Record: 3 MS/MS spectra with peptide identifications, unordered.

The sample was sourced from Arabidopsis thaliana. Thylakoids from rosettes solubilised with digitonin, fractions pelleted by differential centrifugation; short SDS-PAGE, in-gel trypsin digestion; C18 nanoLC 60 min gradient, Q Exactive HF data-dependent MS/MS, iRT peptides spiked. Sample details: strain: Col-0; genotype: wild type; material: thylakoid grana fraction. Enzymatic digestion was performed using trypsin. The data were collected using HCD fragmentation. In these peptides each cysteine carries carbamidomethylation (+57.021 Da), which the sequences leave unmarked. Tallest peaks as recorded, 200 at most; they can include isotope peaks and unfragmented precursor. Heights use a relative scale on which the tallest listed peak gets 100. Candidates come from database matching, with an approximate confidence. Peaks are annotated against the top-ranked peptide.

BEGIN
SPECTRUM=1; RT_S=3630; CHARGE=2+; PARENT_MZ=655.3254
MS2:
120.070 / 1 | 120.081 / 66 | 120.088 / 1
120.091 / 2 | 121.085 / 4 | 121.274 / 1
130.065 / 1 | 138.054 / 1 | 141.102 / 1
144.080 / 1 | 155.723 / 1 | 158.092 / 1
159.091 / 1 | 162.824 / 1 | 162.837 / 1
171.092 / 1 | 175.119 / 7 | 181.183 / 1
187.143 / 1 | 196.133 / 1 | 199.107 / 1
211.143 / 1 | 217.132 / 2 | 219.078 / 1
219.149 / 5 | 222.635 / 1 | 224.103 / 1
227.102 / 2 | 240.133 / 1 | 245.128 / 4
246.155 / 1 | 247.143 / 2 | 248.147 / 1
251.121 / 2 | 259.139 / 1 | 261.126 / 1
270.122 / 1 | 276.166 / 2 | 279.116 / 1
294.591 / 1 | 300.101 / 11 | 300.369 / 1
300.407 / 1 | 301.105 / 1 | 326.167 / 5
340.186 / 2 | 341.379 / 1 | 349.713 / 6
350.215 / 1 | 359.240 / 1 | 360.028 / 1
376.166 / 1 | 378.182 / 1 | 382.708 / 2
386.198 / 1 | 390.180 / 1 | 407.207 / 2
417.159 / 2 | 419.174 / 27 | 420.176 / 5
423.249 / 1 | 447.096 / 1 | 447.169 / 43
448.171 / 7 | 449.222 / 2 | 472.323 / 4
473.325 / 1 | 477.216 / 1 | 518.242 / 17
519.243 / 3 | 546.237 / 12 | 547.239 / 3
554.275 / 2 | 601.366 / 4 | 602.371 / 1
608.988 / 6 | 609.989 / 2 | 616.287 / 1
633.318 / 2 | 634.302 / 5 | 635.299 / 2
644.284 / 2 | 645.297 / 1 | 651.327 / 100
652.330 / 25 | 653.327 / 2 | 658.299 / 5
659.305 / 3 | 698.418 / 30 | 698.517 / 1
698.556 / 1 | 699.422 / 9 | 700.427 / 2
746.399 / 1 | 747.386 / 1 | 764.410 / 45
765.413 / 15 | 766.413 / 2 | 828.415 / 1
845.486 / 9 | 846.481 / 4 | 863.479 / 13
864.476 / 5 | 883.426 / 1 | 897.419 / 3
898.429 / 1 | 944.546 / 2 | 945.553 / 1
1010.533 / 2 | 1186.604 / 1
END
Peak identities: 120.081 immonium F; 121.085 immonium F isotope; 158.092 y_1-NH3; 175.119 y_1; 211.143 internal IP; 217.132 internal PF-CO; 219.149 internal FV-CO; 245.128 internal PF; 247.143 internal FV; 248.147 internal FV isotope; 251.121 internal MF-CO; 259.139 y_2-NH3; 276.166 y_2; 279.116 internal MF; 300.101 b_3; 301.105 b_3 isotope; 326.167 y_5^2+; 376.166 internal PFM; 378.182 internal MFV; 382.708 y_6^2+; 390.180 y_3-NH3; 407.207 y_3; 419.174 a_4; 420.176 a_4 isotope; 447.169 b_4; 448.171 b_4 isotope; 477.216 internal PFMT; 518.242 a_5; 519.243 a_5 isotope; 546.237 b_5; 547.239 b_5 isotope; 554.275 y_4; 633.318 y_5-H2O; 634.302 y_5-NH3; 635.299 y_5-NH3 isotope; 651.327 y_5; 652.330 y_5 isotope; 746.399 y_6-H2O; 747.386 y_6-NH3; 764.410 y_6; 765.413 y_6 isotope; 766.413 y_6 2nd isotope; 863.479 y_7; 864.476 y_7 isotope
Match: (pyro)-QGMFVIPFMTR
Assignment confidence: confident
PTMs: cyclisation to pyroglutamate on the N-terminus
Precursor error: +0.3 ppm
Protein: Photosystem II CP47 reaction center protein (psbB, P56777)
Location: 58-68
Measured neutral mass: 1308.636 Da

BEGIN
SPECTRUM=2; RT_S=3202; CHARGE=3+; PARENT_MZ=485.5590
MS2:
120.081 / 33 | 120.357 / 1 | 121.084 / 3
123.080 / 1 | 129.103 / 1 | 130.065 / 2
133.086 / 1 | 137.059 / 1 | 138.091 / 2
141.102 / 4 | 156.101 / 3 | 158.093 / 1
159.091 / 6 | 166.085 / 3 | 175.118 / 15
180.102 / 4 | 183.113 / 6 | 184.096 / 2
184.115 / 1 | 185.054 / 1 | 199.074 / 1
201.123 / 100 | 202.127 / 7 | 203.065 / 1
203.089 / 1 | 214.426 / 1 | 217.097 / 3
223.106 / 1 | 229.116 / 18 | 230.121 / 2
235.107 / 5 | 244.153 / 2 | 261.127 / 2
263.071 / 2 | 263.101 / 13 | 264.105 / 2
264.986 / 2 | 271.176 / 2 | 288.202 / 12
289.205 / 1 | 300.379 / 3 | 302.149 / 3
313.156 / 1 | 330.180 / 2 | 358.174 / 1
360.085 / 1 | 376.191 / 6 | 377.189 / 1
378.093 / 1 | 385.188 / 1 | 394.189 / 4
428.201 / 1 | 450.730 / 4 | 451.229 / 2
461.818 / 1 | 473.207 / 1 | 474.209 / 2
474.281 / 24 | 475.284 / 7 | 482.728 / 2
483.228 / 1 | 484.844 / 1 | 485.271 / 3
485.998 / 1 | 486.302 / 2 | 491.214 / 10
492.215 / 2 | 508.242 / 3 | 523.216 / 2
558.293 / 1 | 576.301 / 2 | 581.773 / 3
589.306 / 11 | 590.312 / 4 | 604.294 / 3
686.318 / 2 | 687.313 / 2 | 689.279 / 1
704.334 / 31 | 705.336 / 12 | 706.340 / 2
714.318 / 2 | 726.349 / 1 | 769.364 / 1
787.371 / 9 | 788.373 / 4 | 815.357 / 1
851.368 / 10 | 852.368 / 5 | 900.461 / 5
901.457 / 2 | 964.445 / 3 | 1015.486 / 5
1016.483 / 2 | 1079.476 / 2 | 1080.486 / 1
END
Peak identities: 120.081 immonium F; 121.084 immonium F isotope; 158.093 y_1-NH3; 159.091 immonium W; 175.118 y_1; 201.123 a_2; 202.127 a_2 isotope; 229.116 b_2; 230.121 b_2 isotope; 235.107 internal FD-CO; 261.127 internal IM(ox); 263.071 internal M(ox)D; 263.101 internal FD; 264.105 internal FD isotope; 271.176 y_2-NH3; 288.202 y_2; 289.205 y_2 isotope; 358.174 b_3-H2O; 376.191 b_3; 378.093 internal M(ox)DD; 450.730 y_7-CH4SO^2+; 451.229 y_7-CH4SO^2+ isotope; 473.207 b_4-H2O; 474.209 y_7-NH3^2+; 474.281 y_3; 475.284 y_3 isotope; 482.728 y_7^2+; 483.228 y_7^2+ isotope; 491.214 b_4; 492.215 b_4 isotope; 523.216 internal FDIM(ox); 576.301 a_5; 589.306 y_4; 590.312 y_4 isotope; 604.294 b_5; 686.318 y_5-H2O; 704.334 y_5; 705.336 y_5 isotope; 706.340 y_5 2nd isotope; 787.371 y_6-CH4SO; 788.373 y_6-CH4SO isotope; 851.368 y_6; 852.368 y_6 isotope; 964.445 y_7; 1015.486 y_8-CH4SO; 1016.483 y_8-CH4SO isotope; 1079.476 y_8; 1080.486 y_8 isotope
Match: DLFDIM(ox)DDWLR
Assignment confidence: confident
PTMs: oxidation on M6
Precursor error: +0.3 ppm
Protein: Photosystem II D2 protein (psbD, P56761)
Location: 14-24
Measured neutral mass: 1453.655 Da

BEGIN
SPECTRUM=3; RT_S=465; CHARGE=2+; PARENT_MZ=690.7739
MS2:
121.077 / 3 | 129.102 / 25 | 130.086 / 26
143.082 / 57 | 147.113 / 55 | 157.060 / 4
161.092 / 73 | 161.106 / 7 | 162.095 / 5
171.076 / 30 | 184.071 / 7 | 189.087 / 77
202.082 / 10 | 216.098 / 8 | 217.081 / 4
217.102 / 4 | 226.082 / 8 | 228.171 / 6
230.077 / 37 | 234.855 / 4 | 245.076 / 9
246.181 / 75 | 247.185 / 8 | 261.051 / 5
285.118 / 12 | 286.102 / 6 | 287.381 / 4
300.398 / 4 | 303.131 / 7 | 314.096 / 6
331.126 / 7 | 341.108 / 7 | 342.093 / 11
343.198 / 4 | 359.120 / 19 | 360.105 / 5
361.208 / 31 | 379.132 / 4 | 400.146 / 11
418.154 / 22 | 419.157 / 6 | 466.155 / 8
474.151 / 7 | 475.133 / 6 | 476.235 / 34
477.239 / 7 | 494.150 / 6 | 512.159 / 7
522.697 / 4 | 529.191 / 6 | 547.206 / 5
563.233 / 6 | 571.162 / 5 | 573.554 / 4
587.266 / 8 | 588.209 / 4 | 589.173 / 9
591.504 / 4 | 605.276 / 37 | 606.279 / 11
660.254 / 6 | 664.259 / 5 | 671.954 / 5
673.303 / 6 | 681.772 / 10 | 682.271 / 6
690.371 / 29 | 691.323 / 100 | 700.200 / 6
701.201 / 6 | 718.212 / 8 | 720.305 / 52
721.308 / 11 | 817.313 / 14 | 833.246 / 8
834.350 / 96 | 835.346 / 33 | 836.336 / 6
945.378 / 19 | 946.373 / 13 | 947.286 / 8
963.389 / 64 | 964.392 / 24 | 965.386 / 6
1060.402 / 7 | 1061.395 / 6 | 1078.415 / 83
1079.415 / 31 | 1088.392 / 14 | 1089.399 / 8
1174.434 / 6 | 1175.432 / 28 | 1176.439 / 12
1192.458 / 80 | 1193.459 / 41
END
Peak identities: 129.102 y_1-H2O; 130.086 y_1-NH3; 147.113 y_1; 161.092 a_2; 162.095 a_2 isotope; 171.076 b_2-H2O; 189.087 b_2; 202.082 internal ND-CO; 216.098 internal TN; 217.081 internal DE-CO; 228.171 y_2-H2O; 230.077 internal ND; 245.076 internal DE; 246.181 y_2; 247.185 y_2 isotope; 285.118 b_3-H2O; 286.102 b_3-NH3; 303.131 b_3; 331.126 internal TND; 341.108 internal NDE-H2O; 342.093 internal DED-H2O; 343.198 y_3-H2O; 359.120 internal NDE; 360.105 internal DED; 361.208 y_3; 400.146 b_4-H2O; 418.154 b_4; 419.157 b_4 isotope; 475.133 internal DEDD; 476.235 y_4; 477.239 y_4 isotope; 529.191 b_5-H2O; 587.266 y_5-H2O; 605.276 y_5; 606.279 y_5 isotope; 681.772 prec-H2O^2+; 682.271 prec-H2O^2+ isotope; 720.305 y_6; 721.308 y_6 isotope; 817.313 y_7-NH3; 834.350 y_7; 835.346 y_7 isotope; 945.378 y_8-H2O; 946.373 y_8-H2O isotope; 963.389 y_8; 964.392 y_8 isotope; 1060.402 y_9-H2O; 1078.415 y_9; 1079.415 y_9 isotope; 1175.432 y_10-NH3; 1176.439 y_10-NH3 isotope; 1192.458 y_10; 1193.459 y_10 isotope
Match: STNDENDEDDVK
Assignment confidence: confident
PTMs: none
Precursor error: +0.6 ppm
Measured neutral mass: 1379.533 Da